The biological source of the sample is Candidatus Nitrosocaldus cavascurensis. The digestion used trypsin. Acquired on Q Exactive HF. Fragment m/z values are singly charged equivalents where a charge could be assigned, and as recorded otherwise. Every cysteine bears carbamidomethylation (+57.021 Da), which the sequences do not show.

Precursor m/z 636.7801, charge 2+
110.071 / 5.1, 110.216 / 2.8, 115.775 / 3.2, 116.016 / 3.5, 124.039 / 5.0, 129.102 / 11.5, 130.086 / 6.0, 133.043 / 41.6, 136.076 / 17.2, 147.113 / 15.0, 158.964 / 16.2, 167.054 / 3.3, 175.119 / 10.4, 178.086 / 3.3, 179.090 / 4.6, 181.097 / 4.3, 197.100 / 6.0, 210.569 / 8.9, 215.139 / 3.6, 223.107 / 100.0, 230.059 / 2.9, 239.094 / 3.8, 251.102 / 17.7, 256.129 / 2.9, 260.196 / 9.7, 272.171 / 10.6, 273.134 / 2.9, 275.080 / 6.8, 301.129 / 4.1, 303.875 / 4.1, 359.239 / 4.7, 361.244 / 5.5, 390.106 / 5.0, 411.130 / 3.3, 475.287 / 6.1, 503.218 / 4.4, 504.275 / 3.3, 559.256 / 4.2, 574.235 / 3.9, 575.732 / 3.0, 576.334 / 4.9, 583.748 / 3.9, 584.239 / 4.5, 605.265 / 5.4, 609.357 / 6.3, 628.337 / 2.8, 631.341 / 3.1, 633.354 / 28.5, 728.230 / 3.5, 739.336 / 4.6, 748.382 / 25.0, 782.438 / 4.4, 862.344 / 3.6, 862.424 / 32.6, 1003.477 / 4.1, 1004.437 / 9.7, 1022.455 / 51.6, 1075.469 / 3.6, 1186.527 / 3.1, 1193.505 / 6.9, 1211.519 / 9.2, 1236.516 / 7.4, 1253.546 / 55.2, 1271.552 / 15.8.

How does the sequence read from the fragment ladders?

The neutral mass of the precursor (m/z 636.7801, 2+) is 1271.546 Da.

y ladder, read from the C-terminal end, beginning with water plus a proton (19.018):
y1 147.113: +128.095 = K
y2 260.196: +113.083 = L/I
y3 361.244: +101.048 = T
y4 475.287: +114.043 = N
y5 576.334: +101.047 = T
y6 633.354: +57.020 = G
y7 748.382: +115.028 = D
y8 862.424: +114.042 = N
y9 1022.455: +160.031 = C(+57.02)
The gap from the last y ion to the whole peptide (MH+) is 250.10, which corresponds to tentatively S + Y, order unknown

The b series is read from the N-terminus and starts from a proton (1.007):
b2 251.102: +250.095 = tentatively S + Y, order unknown
b3 411.130: +160.028 = C(+57.02)

These singly charged ions give only part of the sequence: [250.095 Da]CNDGTNTLK. L stands for leucine or isoleucine, which have the same mass.

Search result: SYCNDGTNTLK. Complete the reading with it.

- SY: calculated 250.095, observed 250.095
Its calculated mass is 1271.545 Da, and the precursor gives 1271.546.

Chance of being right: 99%
Marked peaks: 147.113 -> y1 +K | 260.196 -> y2 +L | 361.244 -> y3 +T | 475.287 -> y4 +N | 576.334 -> y5 +T | 633.354 -> y6 +G | 748.382 -> y7 +D | 862.424 -> y8 +N | 1022.455 -> y9 +C | 251.102 -> b2 +SY | 411.130 -> b3 +C | 129.102 -> y1-H2O | 130.086 -> y1-NH3 | 1004.437 -> y9-H2O | 503.218 -> y9-NH3²⁺ | 223.107 -> a2 | 215.139 -> int(TL) | 275.080 -> int(CN) | 390.106 -> int(CND) | 133.043 -> imm C(cam) | 136.076 -> imm Y